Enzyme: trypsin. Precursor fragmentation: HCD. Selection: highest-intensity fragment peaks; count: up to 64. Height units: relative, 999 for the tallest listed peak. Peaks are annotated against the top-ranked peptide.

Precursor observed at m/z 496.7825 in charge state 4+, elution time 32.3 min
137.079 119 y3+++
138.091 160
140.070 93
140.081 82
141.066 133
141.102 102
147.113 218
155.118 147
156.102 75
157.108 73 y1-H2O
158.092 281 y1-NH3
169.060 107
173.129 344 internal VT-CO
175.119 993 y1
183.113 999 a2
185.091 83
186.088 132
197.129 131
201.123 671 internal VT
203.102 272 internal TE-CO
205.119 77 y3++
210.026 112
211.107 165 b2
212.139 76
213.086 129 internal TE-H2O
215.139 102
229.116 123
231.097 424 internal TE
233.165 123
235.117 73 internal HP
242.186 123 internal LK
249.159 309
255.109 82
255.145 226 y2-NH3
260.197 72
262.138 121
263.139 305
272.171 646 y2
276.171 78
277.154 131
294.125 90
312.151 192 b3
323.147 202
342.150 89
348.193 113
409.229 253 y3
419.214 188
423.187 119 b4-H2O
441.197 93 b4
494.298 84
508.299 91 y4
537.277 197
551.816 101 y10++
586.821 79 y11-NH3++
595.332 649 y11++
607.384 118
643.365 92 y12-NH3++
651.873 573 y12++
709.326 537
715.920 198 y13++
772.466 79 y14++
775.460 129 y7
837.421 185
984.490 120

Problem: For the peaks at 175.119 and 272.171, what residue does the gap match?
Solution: A difference of 97.052 is observed; it matches proline (P), residue mass 97.053.

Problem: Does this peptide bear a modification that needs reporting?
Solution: Yes. To report: cyclisation to pyroglutamate on the N-terminus.

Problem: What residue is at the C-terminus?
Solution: R = arginine.

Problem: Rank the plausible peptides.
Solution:
1. [-17.0265]-QVTELKLSGNRGPLVHPR, 0.99
Likely interfering peptide: EVYLFKGDQYAR (3+, m/z 496.92): 229.116 [b2], 537.277 [y4], 709.326 [y6], 837.421 [y7], 984.490 [y8]